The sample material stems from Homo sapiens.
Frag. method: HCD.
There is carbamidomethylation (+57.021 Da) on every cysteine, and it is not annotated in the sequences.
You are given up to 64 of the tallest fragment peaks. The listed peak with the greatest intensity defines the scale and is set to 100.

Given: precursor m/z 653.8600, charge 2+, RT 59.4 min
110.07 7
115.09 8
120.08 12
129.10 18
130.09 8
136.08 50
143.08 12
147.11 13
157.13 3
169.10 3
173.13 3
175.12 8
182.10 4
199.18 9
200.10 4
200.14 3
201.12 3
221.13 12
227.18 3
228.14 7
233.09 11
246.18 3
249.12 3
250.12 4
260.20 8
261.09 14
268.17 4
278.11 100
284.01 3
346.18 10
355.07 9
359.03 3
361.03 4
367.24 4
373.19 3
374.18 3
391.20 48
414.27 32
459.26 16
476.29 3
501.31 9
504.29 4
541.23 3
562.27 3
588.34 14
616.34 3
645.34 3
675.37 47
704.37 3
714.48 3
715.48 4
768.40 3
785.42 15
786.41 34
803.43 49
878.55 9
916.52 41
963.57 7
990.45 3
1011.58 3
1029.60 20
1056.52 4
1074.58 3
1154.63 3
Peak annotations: 129.10 [y1-H2O+], 130.09 [y1-NH3+], 136.08 [Y immonium], 147.11 [y1+], 169.10 [int. PA], 199.18 [int. LL-CO], 200.14 [int. NL-CO], 227.18 [int. LL], 228.14 [int. NL], 246.18 [y2+], 250.12 [a2+], 261.09 [b2-NH3+], 268.17 [int. PAV], 278.11 [b2+], 373.19 [b3-H2O+], 374.18 [b3-NH3+], 391.20 [b3+], 414.27 [y4+], 476.29 [a4+], 501.31 [y5+], 504.29 [b4+], 588.34 [y6+], 645.34 [parent-NH3++], 675.37 [y7+], 785.42 [y8-H2O+], 786.41 [y8-NH3+], 803.43 [y8+], 916.52 [y9+], 1029.60 [y10+]
Peptide matches:
1) YNLLQSSSPAVK (confidence 0.99)
Formula: C58H95N15O19 | Theoretical neutral mass: 1305.6929 Da | Source protein: Coatomer subunit beta (COPB1, P53618) | Order not shown by the fragments: Y1-N2, P9-A10